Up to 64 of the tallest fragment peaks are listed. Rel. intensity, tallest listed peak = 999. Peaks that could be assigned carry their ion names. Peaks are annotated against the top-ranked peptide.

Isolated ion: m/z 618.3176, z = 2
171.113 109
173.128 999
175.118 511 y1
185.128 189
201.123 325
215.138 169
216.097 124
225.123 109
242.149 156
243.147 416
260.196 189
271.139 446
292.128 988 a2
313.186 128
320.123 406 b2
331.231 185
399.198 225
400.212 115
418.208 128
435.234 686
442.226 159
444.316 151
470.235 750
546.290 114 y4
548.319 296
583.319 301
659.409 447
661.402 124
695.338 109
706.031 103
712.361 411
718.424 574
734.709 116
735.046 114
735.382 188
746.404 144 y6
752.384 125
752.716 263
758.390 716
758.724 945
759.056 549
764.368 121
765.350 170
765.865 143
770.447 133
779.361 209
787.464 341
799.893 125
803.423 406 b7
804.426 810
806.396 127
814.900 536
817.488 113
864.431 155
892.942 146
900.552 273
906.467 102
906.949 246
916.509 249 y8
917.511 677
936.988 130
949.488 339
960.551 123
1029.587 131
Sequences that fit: {"(+57.02)-DFLGSLLEER": "long shot", "D(+57.02)FLGSLLEER": "long shot"}
The doubt is over which residue is modified.
Observed mass: 1234.621 Da

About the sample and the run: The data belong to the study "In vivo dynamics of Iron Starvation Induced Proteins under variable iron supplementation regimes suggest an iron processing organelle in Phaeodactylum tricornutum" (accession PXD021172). The analysed material came from Phaeodactylum tricornutum. Proteins were proteolysed with trypsin. Instrument of acquisition: Q Exactive Plus.